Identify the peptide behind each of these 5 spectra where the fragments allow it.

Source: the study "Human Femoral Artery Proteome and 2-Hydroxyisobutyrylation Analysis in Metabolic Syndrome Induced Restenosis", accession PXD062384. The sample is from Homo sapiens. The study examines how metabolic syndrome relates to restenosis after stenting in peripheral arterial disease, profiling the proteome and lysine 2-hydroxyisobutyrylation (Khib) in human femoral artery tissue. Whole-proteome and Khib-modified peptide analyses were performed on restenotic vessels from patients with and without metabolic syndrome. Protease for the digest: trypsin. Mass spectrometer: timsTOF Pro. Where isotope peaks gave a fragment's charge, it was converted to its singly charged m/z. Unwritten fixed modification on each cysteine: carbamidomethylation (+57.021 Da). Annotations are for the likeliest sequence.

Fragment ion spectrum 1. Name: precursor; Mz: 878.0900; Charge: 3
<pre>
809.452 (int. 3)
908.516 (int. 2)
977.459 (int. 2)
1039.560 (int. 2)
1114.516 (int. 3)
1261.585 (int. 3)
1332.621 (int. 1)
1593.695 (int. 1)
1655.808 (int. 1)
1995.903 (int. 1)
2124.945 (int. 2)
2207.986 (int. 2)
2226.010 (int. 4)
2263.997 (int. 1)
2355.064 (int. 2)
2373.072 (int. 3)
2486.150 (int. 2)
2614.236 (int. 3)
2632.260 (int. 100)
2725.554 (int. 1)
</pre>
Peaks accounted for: 977.459 is y8, 1114.516 is y9 +H, 1261.585 is y10 +F, 1332.621 is y11 +A, 1593.695 is y13 +CT, 2263.997 is y19, 809.452 is b7, 908.516 is b8 +V, 1039.560 is b9 +M, 1655.808 is b14, 1995.903 is b17 +D(-18.01)NE, 2124.945 is b18 +E, 2226.010 is b19 +T, 2373.072 is b20 +F, 2486.150 is b21 +L, 2207.986 is b19-H2O, 2355.064 is b20-H2O, 2632.260 is p
Call: LVRPEVDVMCTAFHD(-18.01)NEETFLK (confidence 50%); alternatively LVRPEVDVMCTAFHDNE(-18.01)ETFLK (confidence 15%); alternatively LVRPEVDVMCTAFHDNEET(-18.01)FLK (confidence 15%); alternatively LVRPEVDVMCTAFHDNEE(-18.01)TFLK (confidence 10%)
The doubt is over which residue is modified.
From protein: Albumin (ALB, P02768)
Location: 139-160
Observed mass: 2631.248 Da

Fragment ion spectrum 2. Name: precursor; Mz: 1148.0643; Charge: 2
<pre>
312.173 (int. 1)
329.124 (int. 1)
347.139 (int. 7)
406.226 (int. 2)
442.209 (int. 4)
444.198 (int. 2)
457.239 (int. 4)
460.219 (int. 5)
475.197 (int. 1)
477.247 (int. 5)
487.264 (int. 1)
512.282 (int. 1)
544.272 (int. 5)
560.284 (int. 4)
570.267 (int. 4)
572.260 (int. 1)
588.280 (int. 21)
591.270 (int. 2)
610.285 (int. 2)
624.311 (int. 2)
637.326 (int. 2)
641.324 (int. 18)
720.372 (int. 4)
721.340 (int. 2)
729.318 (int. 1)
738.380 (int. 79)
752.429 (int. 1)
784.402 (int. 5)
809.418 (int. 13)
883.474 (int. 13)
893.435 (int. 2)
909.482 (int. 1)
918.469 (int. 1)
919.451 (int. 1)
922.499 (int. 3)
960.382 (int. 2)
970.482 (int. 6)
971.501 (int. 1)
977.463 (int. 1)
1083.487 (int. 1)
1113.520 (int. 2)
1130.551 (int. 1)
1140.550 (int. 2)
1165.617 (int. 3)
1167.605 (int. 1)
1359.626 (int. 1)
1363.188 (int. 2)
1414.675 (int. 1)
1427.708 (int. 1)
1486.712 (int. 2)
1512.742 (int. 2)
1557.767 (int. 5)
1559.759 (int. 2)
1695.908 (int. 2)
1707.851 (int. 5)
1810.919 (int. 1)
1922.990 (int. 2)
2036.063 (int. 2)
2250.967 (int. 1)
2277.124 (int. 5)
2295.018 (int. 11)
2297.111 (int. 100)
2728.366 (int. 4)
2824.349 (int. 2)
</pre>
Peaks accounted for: 544.272 is y5, 641.324 is y6 +P, 738.380 is y7 +P, 809.418 is y8 +A, 922.499 is y9 +L, 1165.617 is y11 +GW, 1707.851 is y16, 918.469 is y17(2+) +Q, 2036.063 is y19 +SL, 347.139 is b3 +MQS, 460.219 is b4 +L, 588.280 is b5 +Q, 784.402 is b7 +PV, 883.474 is b8 +V, 1130.551 is b10 +SC, 1486.712 is b13 +GWL, 1557.767 is b14 +A, 721.340 is y7-NH3, 329.124 is b3-H2O, 442.209 is b4-H2O, 570.267 is b5-H2O, 1113.520 is b10-NH3, 560.284 is a5, 457.239 is internal-QSLQ
Call: MQSLQPVVSCGWLAPPPN(+0.98)GQK (confidence 85%); alternatively MQSLQPVVSCGWLAPPPNGQ(+0.98)K (confidence 5%)
The doubt is over which residue is modified.
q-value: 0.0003
From protein: Sushi domain-containing protein 2 (SUSD2, Q9UGT4)
Location: 716-736
Observed mass: 2294.114 Da

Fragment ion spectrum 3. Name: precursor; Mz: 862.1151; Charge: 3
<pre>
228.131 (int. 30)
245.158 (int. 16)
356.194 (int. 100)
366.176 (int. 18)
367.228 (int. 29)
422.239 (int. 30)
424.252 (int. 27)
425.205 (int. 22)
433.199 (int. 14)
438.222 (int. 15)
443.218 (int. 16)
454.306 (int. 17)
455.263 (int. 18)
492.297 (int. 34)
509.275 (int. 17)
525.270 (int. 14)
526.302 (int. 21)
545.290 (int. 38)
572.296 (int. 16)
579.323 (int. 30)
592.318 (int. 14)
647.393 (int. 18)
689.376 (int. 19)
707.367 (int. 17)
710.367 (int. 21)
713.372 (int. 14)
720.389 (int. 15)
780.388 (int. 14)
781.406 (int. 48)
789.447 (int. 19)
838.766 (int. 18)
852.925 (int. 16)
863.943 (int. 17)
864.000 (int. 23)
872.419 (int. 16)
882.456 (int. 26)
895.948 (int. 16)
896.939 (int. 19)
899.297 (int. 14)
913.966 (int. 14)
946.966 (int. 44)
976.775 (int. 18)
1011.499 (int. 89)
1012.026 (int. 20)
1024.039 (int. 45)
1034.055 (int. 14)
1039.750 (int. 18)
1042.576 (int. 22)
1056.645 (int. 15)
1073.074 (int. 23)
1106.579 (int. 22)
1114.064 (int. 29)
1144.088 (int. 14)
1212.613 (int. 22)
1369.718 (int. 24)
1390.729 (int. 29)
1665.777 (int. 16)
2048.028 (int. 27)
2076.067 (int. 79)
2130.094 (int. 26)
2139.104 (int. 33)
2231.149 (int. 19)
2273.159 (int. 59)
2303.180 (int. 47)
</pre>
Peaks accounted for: 492.297 is y4, 579.323 is y5 +S, 710.367 is y6 +M, 781.406 is y7 +A, 882.456 is y8 +T, 1011.499 is y9 +E, 2130.094 is y18, 228.131 is b2 +NL, 356.194 is b3 +Q, 455.263 is b4 +V, 526.302 is b5 +A, 1106.579 is y10-H2O, 913.966 is y15-H2O(2+), 509.275 is b5-NH3, 592.318 is internal-LTSK(+162.05)
Call: NLQVALTSK(+162.05)QQSLETAMSFVAR (confidence 40%)
Observed mass: 2583.323 Da

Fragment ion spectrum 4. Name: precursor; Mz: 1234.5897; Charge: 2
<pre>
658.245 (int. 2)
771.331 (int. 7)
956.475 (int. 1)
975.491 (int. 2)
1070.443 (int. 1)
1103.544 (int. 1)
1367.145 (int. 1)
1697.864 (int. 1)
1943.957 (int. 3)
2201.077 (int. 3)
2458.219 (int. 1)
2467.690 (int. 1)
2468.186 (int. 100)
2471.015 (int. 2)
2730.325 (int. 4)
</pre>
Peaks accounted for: 956.475 is y10, 1697.864 is y17, 1103.544 is y21(2+), 658.245 is b5, 771.331 is b6 +I, 1070.443 is b9 +PDS, 2468.186 is p
Call: FN(+0.98)EEHIPDSPFVVPVASPSGDAR (confidence 60%)
Observed mass: 2467.165 Da

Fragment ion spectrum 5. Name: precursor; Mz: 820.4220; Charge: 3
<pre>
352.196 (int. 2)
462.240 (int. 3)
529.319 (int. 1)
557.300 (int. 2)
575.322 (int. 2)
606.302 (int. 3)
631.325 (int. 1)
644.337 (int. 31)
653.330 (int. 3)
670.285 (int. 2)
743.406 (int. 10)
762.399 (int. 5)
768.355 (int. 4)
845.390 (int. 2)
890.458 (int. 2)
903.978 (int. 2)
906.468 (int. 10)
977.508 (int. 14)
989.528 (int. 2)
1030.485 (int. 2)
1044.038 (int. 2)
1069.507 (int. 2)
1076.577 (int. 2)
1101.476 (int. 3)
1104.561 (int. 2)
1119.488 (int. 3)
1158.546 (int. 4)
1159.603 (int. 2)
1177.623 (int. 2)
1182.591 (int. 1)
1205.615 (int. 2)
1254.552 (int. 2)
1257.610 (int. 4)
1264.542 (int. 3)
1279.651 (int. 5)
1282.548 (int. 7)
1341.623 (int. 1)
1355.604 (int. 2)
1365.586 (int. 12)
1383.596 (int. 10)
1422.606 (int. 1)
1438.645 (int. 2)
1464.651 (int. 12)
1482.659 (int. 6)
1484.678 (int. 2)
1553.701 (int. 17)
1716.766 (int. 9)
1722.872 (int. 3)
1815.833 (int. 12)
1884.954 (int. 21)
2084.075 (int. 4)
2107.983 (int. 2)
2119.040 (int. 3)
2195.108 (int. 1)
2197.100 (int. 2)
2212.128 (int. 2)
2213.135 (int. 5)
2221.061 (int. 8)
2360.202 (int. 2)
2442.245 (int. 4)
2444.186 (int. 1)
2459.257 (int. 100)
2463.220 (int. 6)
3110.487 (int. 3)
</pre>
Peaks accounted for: 653.330 is y5, 768.355 is y6 +N(+0.98), 1279.651 is y11, 1884.954 is y16, 2213.135 is y19 +QSL, 2360.202 is y20 +F, 462.240 is b4, 575.322 is b5 +L, 903.978 is b16(2+), 631.325 is y11-H2O(2+), 2195.108 is y19-H2O, 2459.257 is p
Call: VFQSLPHENKPLTLSN(+0.98)YQTNK (confidence 90%)
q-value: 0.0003
From protein: Cystatin-B (CSTB, P04080)
Location: 69-89
Observed mass: 2458.244 Da